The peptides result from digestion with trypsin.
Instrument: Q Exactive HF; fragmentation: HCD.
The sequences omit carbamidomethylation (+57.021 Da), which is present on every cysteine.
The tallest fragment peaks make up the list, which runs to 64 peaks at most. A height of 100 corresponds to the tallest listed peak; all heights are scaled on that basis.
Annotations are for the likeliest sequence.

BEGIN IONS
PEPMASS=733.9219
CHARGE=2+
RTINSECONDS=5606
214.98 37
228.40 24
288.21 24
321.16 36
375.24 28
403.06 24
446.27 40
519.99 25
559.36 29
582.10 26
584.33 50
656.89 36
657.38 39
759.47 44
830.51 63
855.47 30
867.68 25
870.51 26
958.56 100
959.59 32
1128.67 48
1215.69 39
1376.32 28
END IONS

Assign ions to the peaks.
y2 +LR: 288.21
y3 +S: 375.24
y4 +A: 446.27
y5 +L: 559.36
y6 +K[Lactyl]: 759.47
y7 +A: 830.51
y8 +Q: 958.56
y10 +GL: 1128.67
y11 +S: 1215.69
y12(2+) +P: 656.89
b4-H2O: 321.16
y12(2+) 13C: 657.38

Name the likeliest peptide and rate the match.
PGPSGLQAK[Lactyl]LASLR, 0.90

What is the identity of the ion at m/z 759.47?
The peak at m/z 759.47 belongs to y6, i.e. the last 6 residues (KLASLR), charge 1+.

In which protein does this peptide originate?
E3 ubiquitin-protein ligase TRIP12 (TRIP12, Q14669), residues 290 to 303.

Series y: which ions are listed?
y2, y3, y4, y5, y6, y7, y8, y10, y11 and y12.